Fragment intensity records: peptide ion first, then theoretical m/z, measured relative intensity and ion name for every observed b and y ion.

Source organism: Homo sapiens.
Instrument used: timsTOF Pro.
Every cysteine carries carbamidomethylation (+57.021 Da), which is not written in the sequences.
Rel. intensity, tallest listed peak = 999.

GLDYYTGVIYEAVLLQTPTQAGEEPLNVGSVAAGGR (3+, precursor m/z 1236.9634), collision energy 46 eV
617.337|999 <y7>,
674.358|579 <y8>,
773.426|488 <y9>,
869.404|315 <b8>,
905.458|428 <y19(2+)>,
982.488|428 <b9>,
1020.011|766 <y21(2+)>,
1076.553|631 <y22(2+)>,
1097.606|210 <y12>,
1133.095|601 <y23(2+)>,
1226.649|511 <y13>,
1444.699|428 <b13>,
1630.844|526 <y32(2+)>

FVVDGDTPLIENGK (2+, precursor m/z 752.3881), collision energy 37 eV
247.144|367 <b2>,
318.177|142 <y3>,
346.213|446 <b3>,
447.220|372 <y4>,
560.304|411 <y5>,
633.288|245 <b6>,
673.388|260 <y6>,
734.336|671 <b7>,
770.441|593 <y7>,
871.488|749 <y8>,
944.472|348 <b9>,
986.515|304 <y9>,
1043.537|578 <y10>,
1158.564|999 <y11>,
1257.632|309 <y12>

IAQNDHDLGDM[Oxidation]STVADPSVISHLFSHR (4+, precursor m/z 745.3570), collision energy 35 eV
313.187|489 <b3>,
540.241|706 <b10(2+)>,
613.759|706 <b11(2+)>,
640.349|912 <y11(2+)>,
657.275|527 <b12(2+)>,
679.316|483 <b6>,
733.381|494 <y13(2+)>,
782.915|494 <y14(2+)>,
794.343|684 <b7>,
796.421|114 <y6>,
833.439|999 <y15(2+)>,
876.955|456 <y16(2+)>,
907.427|348 <b8>,
964.448|521 <b9>,
996.537|472 <y8>,
1079.475|223 <b10>,
1182.638|49 <y10>,
1226.511|255 <b11>,
1279.691|299 <y11>

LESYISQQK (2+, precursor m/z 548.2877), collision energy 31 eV
275.171|216 <y2>,
330.166|237 <b3>,
403.230|261 <y3>,
490.262|279 <y4>,
603.346|234 <y5>,
766.409|204 <y6>,
853.441|999 <y7>,
982.484|258 <y8>

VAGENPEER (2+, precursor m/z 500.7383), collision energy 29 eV
228.134|864 <b3>,
530.257|503 <y4>,
644.300|841 <y5>,
773.342|563 <y6>,
830.364|999 <y7>,
901.401|954 <y8>